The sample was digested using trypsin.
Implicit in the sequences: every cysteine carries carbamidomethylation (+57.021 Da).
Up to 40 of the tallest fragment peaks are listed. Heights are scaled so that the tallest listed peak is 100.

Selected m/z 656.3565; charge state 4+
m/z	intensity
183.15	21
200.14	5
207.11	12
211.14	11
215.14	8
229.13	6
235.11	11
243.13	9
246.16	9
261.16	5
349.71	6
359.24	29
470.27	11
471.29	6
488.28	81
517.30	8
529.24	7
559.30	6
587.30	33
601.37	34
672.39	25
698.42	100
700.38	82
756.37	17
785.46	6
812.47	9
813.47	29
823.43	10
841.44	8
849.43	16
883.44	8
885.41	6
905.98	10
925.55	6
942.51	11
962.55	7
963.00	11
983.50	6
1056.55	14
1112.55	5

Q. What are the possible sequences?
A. MREVALIENIQREDLNPLELAR (prob. 99%)

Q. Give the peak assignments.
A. 183.15 (int PL-CO), 211.14 (int PL), 215.14 (int IE-CO), 229.13 (y2-NH3), 243.13 (int IE), 246.16 (y2), 349.71 (y6 2+), 359.24 (y3), 470.27 (y4-H2O), 488.28 (y4), 529.24 (int QRED), 559.30 (a5), 587.30 (b5), 601.37 (y5), 672.39 (a6), 698.42 (y6), 700.38 (b6), 812.47 (y7), 813.47 (b7), 849.43 (b14 2+), 905.98 (b15 2+), 925.55 (y8), 942.51 (b8), 963.00 (b16 2+), 1056.55 (b9)

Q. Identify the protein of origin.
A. Probable chromosome-partitioning protein ParB (parB, O25758, Helicobacter pylori), residues 114 to 135.

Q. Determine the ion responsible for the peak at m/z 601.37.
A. The signal at m/z 601.37 is annotated y5: the last 5 residues (LELAR), charge 1+.

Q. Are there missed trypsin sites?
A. The enzyme failed to cut after R2 and R12, giving a count of 2.